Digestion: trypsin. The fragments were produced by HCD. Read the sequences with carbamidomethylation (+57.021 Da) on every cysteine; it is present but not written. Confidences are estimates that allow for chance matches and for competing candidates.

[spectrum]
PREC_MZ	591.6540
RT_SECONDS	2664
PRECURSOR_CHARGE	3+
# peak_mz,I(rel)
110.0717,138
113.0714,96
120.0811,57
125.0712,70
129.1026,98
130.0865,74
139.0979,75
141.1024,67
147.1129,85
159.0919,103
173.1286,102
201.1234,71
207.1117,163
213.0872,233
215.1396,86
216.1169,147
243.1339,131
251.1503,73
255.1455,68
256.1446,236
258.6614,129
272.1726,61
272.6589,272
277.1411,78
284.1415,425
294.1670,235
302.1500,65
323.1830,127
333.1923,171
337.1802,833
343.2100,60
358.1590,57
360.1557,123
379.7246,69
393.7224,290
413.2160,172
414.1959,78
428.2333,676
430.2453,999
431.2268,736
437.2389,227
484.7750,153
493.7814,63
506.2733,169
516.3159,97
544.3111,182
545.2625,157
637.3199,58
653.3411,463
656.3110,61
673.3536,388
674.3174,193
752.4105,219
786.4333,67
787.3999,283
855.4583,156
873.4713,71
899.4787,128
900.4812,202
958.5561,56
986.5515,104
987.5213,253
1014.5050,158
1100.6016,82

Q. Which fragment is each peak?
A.
mz,ion
430.2453,y3
337.1802,b5²⁺
431.2268,b3
428.2333,b7-H2O²⁺
284.1415,internal PW
673.3536,b5
393.7224,b6²⁺
787.3999,y6
272.6589,b4²⁺
987.5213,y8
256.1446,internal PW-CO
294.1670,b2
213.0872,internal DP
437.2389,b7²⁺
900.4812,y7
674.3174,y5
544.3111,b4
413.2160,b3-H2O
333.1923,y2
207.1117,b3-H2O²⁺
855.4583,b7-H2O
484.7750,b8-H2O²⁺
216.1169,b3²⁺
110.0717,H immonium
243.1339,internal LE
986.5515,b8
159.0919,W immonium
173.1286,internal LS-CO
129.1026,y1-H2O
516.3159,a4
215.1396,internal LE-CO
147.1129,y1
1100.6016,y9
414.1959,b3-NH3
277.1411,b2-NH3
130.0865,y1-NH3
251.1503,internal HL
201.1234,internal LS
873.4713,b7
786.4333,b6
493.7814,b8²⁺
656.3110,y5-H2O
358.1590,internal LED
958.5561,a8

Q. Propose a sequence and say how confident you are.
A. RHHLELSLLEDPWK 0.99